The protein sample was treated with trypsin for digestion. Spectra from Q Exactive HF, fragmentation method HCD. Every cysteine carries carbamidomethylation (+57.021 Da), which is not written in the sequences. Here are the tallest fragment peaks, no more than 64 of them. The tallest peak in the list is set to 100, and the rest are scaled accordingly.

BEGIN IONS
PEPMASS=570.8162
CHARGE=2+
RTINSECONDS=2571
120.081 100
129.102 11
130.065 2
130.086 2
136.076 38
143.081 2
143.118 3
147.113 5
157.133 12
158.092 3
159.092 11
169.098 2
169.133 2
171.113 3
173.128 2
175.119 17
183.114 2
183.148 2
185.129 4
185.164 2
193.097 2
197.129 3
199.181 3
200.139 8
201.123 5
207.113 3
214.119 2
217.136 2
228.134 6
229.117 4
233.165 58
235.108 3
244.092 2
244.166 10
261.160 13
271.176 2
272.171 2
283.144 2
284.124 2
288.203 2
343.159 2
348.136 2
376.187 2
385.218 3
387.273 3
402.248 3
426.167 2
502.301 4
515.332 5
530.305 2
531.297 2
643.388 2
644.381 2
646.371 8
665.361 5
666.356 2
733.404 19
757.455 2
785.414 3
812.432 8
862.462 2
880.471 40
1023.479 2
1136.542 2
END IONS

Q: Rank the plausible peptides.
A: {"FIFSMINIR": 0.99}

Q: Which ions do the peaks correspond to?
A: y1 (175.119), y2 (288.203), y3 (402.248), y4 (515.332), y5 (646.371), y6 (733.404), y7 (880.471), b2 (261.160), y1-17 (158.092), y2-17 (271.176), y3-17 (385.218), y7-18 (862.462), a2 (233.165), int. IN-28 (200.139), int. FS-28 (207.113), int. IN (228.134), int. FS (235.108), F immonium (120.081)

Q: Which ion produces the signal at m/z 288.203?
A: The ion at m/z 288.203 is y2, corresponding to the last 2 residues (IR), charge 1+.

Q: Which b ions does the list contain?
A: b2.